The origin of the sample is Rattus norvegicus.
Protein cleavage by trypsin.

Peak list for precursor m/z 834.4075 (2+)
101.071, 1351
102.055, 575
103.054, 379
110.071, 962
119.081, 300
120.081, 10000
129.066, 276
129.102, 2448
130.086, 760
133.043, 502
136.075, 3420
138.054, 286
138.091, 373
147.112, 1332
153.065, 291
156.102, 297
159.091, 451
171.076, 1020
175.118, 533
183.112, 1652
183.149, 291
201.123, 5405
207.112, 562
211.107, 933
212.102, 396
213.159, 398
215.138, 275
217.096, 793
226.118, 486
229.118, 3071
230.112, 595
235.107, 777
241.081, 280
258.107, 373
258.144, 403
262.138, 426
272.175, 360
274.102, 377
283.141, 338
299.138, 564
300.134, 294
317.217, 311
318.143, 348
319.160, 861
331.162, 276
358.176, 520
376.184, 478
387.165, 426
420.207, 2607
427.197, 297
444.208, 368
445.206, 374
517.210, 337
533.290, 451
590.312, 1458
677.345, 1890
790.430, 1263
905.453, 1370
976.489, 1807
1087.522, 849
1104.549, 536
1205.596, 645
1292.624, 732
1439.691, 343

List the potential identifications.
EVFSTQADLSGITGDK 0.99

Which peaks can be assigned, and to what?
147.11,y1
262.14,y2
319.16,y3
420.21,y4
533.29,y5
590.31,y6
677.35,y7
790.43,y8
905.45,y9
976.49,y10
1104.55,y11
1205.60,y12
1292.62,y13
1439.69,y14
229.12,b2
376.18,b3
129.10,y1-H2O
130.09,y1-NH3
1087.52,y11-NH3
211.11,b2-H2O
358.18,b3-H2O
445.21,b4-H2O
102.06,a1
201.12,a2
207.11,internal FS-CO
212.10,internal TQ-H2O
215.14,internal IT
217.10,internal FS-H2O
230.11,internal TQ
235.11,internal FS
258.14,internal LSG
274.10,internal TGD
101.07,imm. Q
120.08,imm. F